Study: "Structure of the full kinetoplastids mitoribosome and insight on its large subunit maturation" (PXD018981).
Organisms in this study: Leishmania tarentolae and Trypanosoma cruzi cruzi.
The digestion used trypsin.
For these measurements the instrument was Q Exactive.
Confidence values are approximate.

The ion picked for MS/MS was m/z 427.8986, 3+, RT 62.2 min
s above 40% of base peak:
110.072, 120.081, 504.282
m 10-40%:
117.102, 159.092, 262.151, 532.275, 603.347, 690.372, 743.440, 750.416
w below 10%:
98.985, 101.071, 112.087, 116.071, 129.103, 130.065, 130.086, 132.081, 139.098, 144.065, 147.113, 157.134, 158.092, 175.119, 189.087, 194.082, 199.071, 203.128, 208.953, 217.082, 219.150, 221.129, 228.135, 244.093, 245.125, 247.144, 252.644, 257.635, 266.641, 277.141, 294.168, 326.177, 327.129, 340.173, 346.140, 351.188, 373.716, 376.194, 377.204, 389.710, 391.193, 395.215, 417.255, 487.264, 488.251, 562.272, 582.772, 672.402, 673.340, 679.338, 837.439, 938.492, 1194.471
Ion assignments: y1 +R (175.119), y2 +S (262.151), y3 +E (391.193), y4 +L (504.282), y4++ (252.644), y5 +V (603.347), y6 +F (750.416), b2 +RH (294.168), b3 +T (395.215), b4 +H (532.275), b4++ (266.641), b5 +F (679.338), b5++ (340.173), b6++ +V (389.710), y1-NH3 (158.092), y2-NH3 (245.125), b2-NH3 (277.141), b3-H2O (377.204), b4-H2O++ (257.635), internal ES-CO (189.087), internal ES-H2O (199.071), internal ES (217.082), internal FV-CO (219.150), internal FV (247.144), H immonium (110.072), R-NH3 immonium (112.087), F immonium (120.081)
Match: RHTHFVLESR (confidence 99%)
Modifications: none | Calculated monoisotopic mass: 1280.6738 Da | Precursor error: +0.1 ppm | Share of listed intensity explained: 68% | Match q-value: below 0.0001